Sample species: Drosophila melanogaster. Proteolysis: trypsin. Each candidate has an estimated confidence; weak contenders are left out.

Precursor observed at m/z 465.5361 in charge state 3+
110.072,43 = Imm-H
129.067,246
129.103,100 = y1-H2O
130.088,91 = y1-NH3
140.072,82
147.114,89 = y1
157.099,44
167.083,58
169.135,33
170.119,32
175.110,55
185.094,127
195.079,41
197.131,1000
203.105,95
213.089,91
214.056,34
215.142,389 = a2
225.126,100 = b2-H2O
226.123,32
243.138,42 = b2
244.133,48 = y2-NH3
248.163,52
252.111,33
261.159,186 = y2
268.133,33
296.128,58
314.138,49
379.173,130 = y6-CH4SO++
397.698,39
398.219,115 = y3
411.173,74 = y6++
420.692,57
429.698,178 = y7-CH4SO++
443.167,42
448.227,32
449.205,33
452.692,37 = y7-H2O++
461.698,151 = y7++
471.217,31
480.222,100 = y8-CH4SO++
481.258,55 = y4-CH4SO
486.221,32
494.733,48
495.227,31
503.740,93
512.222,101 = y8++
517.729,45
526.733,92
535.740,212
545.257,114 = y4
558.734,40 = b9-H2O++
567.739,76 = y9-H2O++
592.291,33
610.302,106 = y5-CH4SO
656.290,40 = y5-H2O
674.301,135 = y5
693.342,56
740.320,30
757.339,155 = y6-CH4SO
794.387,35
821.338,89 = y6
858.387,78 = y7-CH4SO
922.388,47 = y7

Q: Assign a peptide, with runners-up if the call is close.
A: EIETTM(ox)EM(ox)HNK 0.99